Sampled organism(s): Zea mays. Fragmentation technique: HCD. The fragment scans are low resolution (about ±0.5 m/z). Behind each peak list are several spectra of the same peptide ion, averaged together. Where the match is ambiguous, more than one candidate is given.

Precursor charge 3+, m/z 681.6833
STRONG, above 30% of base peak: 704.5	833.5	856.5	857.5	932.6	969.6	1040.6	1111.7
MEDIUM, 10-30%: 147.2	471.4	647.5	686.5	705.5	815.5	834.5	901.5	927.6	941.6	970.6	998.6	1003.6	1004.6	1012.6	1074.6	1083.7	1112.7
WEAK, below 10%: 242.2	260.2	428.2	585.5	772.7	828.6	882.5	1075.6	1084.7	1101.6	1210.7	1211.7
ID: SSERPELGIAAVEGNSDAIK
Reliability: very high, 99%
Alternative assignments: none in contention
Modified residues: none
Monoisotopic mass: 2042.0280 Da
Matched intensity: 89%
Backbone bonds with an ion: 10 of 19
Order not shown by the fragments: S1-E6, L7-G8, N15-A18
What each peak is:
- 147.2: y1+
- 242.2: y2-H2O+
- 260.2: y2+
- 585.5: y12-H2O++
- 647.5: y6+
- 686.5: b6+
- 704.5: y7+
- 705.5: y7+ isotope
- 815.5: y8-H2O+
- 828.6: a8+
- 833.5: y8+
- 834.5: y8+ isotope
- 856.5: b8+
- 857.5: b8+ isotope
- 932.6: y9+
- 941.6: a9+
- 969.6: b9+
- 970.6: b9+ isotope
- 1003.6: y10+
- 1004.6: y10+ isotope
- 1012.6: a10+
- 1040.6: b10+
- 1074.6: y11+
- 1075.6: y11+ isotope
- 1083.7: a11+
- 1111.7: b11+
- 1112.7: b11+ isotope
- 1210.7: b12+
- 1211.7: b12+ isotope